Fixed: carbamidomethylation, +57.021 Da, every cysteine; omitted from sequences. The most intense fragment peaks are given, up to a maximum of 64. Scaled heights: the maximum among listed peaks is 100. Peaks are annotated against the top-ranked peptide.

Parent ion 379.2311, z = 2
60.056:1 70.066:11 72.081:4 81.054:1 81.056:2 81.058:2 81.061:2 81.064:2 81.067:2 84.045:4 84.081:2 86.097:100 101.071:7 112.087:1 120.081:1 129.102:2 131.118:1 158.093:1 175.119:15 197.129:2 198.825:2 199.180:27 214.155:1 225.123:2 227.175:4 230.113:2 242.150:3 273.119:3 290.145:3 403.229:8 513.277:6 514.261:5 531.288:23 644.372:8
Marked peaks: 175.119 y1, 290.145 y2, 531.288 y5, 644.372 y6, 227.175 b2, 158.093 y1-NH3, 273.119 y2-NH3, 513.277 y5-H2O, 514.261 y5-NH3, 199.180 a2, 242.150 internal GIA, 86.097 imm. L/I, 112.087 imm. R-NH3
Likeliest peptide: LLGIADR (confidence 0.80); LIPASTR (confidence 0.15)

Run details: Material from Homo sapiens was analysed. Experimental condition: material: neutrophil extracellular trap proteins (nuclease-released); treatment: PMA (phorbol 12-myristate 13-acetate); dose: 50 nM; time: 4 h stimulation; medium: RPMI 1640 with 2% human AB serum. Protein cleavage by trypsin. Acquisition was done on Q Exactive.